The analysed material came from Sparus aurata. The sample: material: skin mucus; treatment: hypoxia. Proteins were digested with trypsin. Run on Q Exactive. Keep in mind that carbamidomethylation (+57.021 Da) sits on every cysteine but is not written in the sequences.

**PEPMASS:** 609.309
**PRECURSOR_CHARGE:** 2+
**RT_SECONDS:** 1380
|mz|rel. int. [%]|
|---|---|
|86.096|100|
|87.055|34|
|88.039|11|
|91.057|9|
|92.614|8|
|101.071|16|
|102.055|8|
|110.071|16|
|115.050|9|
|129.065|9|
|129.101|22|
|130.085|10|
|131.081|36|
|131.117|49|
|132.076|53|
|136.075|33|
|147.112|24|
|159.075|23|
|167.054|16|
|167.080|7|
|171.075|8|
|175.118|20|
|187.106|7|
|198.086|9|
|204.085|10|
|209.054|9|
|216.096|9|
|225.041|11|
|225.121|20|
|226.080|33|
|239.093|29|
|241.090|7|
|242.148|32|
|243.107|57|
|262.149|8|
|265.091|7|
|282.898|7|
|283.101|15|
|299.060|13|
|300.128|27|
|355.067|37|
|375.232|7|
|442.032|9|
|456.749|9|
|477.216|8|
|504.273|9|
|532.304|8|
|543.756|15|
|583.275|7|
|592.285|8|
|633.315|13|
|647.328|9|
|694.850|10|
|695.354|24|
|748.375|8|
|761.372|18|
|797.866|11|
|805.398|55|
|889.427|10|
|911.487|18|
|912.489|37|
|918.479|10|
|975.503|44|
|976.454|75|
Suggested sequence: LQSQQEELSR
Chance of being right: 0.99
Modifications: none | Molecular formula: C49H84N16O20 | Intensity explained: 27% | Backbone bonds with an ion: 8 of 9 | Source protein: TBC1 domain family member 2B (TBC1D2B, A0A671UHU1) | Protein positions: 329-338 | Taxon: Sparus aurata | Measured neutral mass: 1216.603 Da
Ion assignments:
86.096  L/I immonium
101.071  Q immonium
102.055  E immonium
175.118  y1
225.121  b2-NH3
242.148  b2
262.149  y2
375.232  y3
504.273  y4
543.756  y9-H2O 2+
633.315  y5
761.372  y6
889.427  y7
976.454  y8